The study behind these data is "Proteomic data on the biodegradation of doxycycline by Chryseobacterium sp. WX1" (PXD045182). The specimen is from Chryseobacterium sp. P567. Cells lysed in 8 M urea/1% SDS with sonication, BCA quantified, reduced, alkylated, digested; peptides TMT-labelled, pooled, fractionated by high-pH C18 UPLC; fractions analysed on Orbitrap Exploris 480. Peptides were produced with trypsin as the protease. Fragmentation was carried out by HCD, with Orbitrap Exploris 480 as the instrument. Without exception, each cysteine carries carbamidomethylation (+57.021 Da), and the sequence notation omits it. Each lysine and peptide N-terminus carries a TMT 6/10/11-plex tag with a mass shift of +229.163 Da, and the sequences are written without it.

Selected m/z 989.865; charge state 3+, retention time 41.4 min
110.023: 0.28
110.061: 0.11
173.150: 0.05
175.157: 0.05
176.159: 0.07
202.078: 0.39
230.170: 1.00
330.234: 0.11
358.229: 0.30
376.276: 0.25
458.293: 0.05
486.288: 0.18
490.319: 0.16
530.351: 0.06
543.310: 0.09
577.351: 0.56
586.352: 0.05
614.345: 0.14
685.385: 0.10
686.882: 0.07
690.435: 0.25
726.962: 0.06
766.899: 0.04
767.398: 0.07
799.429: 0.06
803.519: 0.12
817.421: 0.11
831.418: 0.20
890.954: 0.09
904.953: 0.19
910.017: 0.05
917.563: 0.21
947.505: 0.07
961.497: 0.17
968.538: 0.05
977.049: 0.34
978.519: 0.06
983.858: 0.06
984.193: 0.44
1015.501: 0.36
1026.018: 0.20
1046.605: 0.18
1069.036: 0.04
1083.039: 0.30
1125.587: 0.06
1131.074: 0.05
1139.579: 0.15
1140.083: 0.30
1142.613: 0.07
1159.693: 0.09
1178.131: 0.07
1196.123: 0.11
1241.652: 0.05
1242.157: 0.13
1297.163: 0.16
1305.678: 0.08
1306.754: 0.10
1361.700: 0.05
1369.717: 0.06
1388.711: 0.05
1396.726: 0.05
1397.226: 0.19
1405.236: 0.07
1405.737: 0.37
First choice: QQGAANTDKCEFLENLISNK, very strong
PTMs: only the fixed ones
Chemical formula: C119[13C]12H214N31[15N]3O41S
Bond coverage: 18 of 19
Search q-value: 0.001
Source protein: Peptidylprolyl isomerase (EU348_16520, A0A411DQT4)
Protein positions: 59-78
Peak annotations: 376.276 -> y1, 490.319 -> y2, 577.351 -> y3, 690.435 -> y4, 803.519 -> y5, 917.563 -> y6, 1046.605 -> y7, 1159.693 -> y8, 1306.754 -> y9, 977.049 -> y12^2, 1241.652 -> y18^2, 1305.678 -> y19^2, 358.229 -> b1, 486.288 -> b2, 543.310 -> b3, 614.345 -> b4, 685.385 -> b5, 799.429 -> b6, 1015.501 -> b8, 686.882 -> b9^2, 766.899 -> b10^2, 831.418 -> b11^2, 904.953 -> b12^2, 961.497 -> b13^2, 1026.018 -> b14^2, 1083.039 -> b15^2, 1139.579 -> b16^2, 1196.123 -> b17^2, 968.538 -> y12-NH3^2, 1297.163 -> y19-NH3^2, 1131.074 -> b16-NH3^2, 330.234 -> a1, 458.293 -> a2, 586.352 -> a4, 983.858 -> precursor-H2O^3, 984.193 -> precursor-NH3^3, 230.170 -> whole tag, 767.398 -> b10^2 M+1, 1140.083 -> b16^2 M+1, 1242.157 -> y18^2 M+1